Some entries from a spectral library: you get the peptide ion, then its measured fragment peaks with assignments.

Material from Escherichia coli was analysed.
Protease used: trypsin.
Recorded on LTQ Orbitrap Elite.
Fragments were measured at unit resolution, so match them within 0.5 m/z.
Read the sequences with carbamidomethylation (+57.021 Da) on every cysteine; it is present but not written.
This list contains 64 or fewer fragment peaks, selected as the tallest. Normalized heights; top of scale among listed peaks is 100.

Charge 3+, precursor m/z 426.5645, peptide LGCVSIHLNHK
(582.8 100.0)(y_10^2)  (583.2 82.8)  (554.2 67.9)(y_9^2)  (573.8 45.7)  (574.2 43.8)  (554.7 34.8)  (407.8 33.6)  (583.9 32.0)
(555.1 28.4)  (405.5 27.5)  (409.8 24.1)  (574.6 22.9)  (408.9 22.7)  (415.2 20.8)  (474.2 17.0)(y_8^2)  (545.3 16.6)
(420.6 16.1)  (465.7 14.1)  (171.1 12.8)(b_2)  (363.9 12.6)  (384.2 12.4)(b_7^2)  (331.2 11.9)(b_3)  (399.8 11.8)  (575.7 11.3)
(566.9 11.2)  (545.7 10.9)  (333.1 9.8)  (411.6 9.7)  (370.2 9.6)  (557.8 9.6)  (501.2 9.1)  (594.8 9.0)
(325.0 8.5)(y_5^2)  (474.7 8.4)  (463.2 8.4)  (325.5 8.3)  (410.5 8.3)  (315.7 8.1)(b_6^2)  (412.5 7.6)  (475.2 7.6)
(465.1 7.5)  (395.0 7.4)  (370.5 7.4)  (396.9 7.3)  (535.0 7.2)  (399.2 7.1)  (552.2 6.7)  (409.3 6.0)
(404.6 6.0)  (407.2 6.0)  (408.5 5.9)  (372.3 5.9)  (402.8 5.8)  (537.1 5.7)  (383.9 5.7)  (414.7 5.7)
(281.2 5.5)  (553.1 5.4)  (567.3 5.3)  (313.0 5.1)  (445.7 5.0)  (342.8 5.0)  (398.2 4.9)(y_3)  (332.0 4.8)
Estimated confidence: 0.99